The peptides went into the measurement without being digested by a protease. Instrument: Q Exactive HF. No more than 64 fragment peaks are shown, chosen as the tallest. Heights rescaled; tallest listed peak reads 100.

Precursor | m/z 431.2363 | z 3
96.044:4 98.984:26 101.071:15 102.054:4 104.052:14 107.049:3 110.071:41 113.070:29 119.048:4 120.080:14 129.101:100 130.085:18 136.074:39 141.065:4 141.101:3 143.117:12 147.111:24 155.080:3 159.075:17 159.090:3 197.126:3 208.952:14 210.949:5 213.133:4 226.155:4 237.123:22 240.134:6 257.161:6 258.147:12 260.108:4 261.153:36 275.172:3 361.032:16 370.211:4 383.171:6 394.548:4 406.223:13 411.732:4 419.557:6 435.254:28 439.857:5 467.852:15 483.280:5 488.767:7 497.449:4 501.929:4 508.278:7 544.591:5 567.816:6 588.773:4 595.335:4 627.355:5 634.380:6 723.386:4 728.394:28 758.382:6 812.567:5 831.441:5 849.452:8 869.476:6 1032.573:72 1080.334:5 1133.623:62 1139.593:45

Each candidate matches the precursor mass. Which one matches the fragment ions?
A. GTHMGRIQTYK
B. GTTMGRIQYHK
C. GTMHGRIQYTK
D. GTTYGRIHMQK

Pick D, GTTYGRIHMQK. Count the b and y ions that match: 3 for A, 4 for B, 3 for C and 8 for D.

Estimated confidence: very high, 99%
Fragment annotation: 147.11 y1 +K | 275.17 y2 +Q | 406.22 y3 +M | 869.48 y7 | 435.25 y7^2 | 1032.57 y8 +Y | 1133.62 y9 +T | 159.08 b2 +GT | 129.10 y1-18 | 130.09 y1-17 | 257.16 y2-18 | 258.15 y2-17 | 508.28 y8-17^2 | 141.07 b2-18 | 260.11 internal MQ | 101.07 imm. Q | 104.05 imm. M | 110.07 imm. H | 136.07 imm. Y